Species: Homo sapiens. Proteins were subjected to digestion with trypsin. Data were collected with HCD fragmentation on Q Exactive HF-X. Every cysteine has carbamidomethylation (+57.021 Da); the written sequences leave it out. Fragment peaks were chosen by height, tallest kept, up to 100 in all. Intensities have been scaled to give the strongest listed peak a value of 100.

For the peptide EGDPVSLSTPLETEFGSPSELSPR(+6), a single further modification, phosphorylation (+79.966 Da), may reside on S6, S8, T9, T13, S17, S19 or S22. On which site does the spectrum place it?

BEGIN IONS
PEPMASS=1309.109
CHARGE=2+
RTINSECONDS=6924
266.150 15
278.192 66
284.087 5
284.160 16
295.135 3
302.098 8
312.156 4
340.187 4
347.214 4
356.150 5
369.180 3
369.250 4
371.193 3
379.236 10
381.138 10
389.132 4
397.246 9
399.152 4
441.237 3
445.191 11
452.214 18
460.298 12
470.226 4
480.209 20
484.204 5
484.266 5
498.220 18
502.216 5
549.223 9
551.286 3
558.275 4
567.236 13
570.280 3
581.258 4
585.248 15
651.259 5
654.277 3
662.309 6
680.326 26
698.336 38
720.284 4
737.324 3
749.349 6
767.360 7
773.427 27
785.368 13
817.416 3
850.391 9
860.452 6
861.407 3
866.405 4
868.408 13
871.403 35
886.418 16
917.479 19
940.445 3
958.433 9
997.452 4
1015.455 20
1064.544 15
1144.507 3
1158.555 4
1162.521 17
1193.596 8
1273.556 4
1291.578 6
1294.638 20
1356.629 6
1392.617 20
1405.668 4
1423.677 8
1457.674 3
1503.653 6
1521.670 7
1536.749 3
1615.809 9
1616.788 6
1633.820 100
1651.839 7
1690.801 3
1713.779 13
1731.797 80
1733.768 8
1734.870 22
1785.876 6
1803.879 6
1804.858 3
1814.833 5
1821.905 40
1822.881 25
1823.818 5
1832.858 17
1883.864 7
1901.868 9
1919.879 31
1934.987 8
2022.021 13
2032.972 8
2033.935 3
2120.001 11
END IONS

Localization to S22 is in line with y3 at 445.191 and y4 at 558.275; localization to S19 is not. y3 at 445.191, y4 at 558.275 and y7 at 871.403 can be explained by S22 but not by S17. Ion(s) y7 at 871.403, y9 at 1015.455 and y10 at 1162.521: match for S22, no match for T13. The site is S22, and the peptide is written EGDPVSLSTPLETEFGSPSELS(ph)PR(+6).

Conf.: almost certain
Peak annotations:
  266.150 PVS-H2O internal
  278.192 y2
  284.087 b3-H2O
  284.160 PVS internal
  302.098 b3
  312.156 DPV internal
  340.187 PLE internal
  347.214 y3-H3PO4
  369.180 GDPV internal
  381.138 b4-H2O
  397.246 PVSL internal
  399.152 b4
  441.237 TPLE internal
  445.191 y3
  460.298 y4-H3PO4
  470.226 a5
  480.209 b5-H2O
  498.220 b5
  558.275 y4
  567.236 b6-H2O
  570.280 PLETE internal
  585.248 b6
  680.326 b7-H2O
  698.336 b7
  767.360 b8-H2O
  773.427 y7-H3PO4
  785.368 b8
  817.416 y15-H3PO4^2
  860.452 y8-H3PO4
  866.405 y15^2
  868.408 b9-H2O
  871.403 y7
  886.418 b9
  917.479 y9-H3PO4
  958.433 y8
  997.452 y9-H2O
  1015.455 y9
  1064.544 y10-H3PO4
  1144.507 y10-H2O
  1158.555 y21^2
  1162.521 y10
  1193.596 y11-H3PO4
  1273.556 y11-H2O
  1291.578 y11
  1294.638 y12-H3PO4
  1392.617 y12
  1423.677 y13-H3PO4
  1503.653 y13-H2O
  1521.670 y13
  1633.820 y15-H3PO4
  1713.779 y15-H2O
  1731.797 y15
  1734.870 y16-H3PO4
  1814.833 y16-H2O
  1821.905 y17-H3PO4
  1832.858 y16
  1901.868 y17-H2O
  1919.879 y17
  1934.987 y18-H3PO4
  2022.021 y19-H3PO4
  2032.972 y18
  2120.001 y19